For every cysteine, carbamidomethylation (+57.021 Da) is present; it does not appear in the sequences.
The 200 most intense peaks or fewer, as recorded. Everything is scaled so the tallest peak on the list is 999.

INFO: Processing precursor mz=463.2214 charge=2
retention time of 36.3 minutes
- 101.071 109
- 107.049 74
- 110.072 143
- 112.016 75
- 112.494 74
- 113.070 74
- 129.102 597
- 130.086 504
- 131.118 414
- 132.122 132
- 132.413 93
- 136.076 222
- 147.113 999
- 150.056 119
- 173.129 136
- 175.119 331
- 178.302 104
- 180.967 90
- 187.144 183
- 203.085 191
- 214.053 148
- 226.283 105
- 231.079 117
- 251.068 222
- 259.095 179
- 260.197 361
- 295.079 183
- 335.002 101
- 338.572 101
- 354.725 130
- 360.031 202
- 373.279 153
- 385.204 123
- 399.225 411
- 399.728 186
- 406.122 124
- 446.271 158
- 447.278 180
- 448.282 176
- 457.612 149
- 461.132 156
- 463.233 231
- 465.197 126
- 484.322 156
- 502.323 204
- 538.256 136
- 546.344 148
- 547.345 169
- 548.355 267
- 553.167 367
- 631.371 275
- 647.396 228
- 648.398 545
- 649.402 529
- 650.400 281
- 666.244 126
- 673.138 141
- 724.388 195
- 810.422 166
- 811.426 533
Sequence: M[+15.9949]M[+15.9949]EEIIK (0.99)
Elemental formula: C38H68N8O14S2 | Intensity explained: 31% | Bonds covered: 5 of 6 | From protein: Fibrinogen gamma chain (FGG, A0A6J2DFB1) | Taxon: Zalophus californianus | Order not shown by the fragments: none
Peaks accounted for: y1-H2O at 129.102, y1-NH3 at 130.086, y1 at 147.113, b2-CH4SO at 231.079, y2 at 260.197, b2 at 295.079, y3 at 373.279, y4-H2O at 484.322, y4 at 502.323, b4 at 553.167, y5 at 631.371, b5 at 666.244

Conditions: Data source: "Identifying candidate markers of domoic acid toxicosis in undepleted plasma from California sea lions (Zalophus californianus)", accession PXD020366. Taxonomy: Zalophus californianus. Experimental condition: material: plasma, undepleted. Protease for the digest: trypsin. Spectrometer: Orbitrap Fusion Lumos.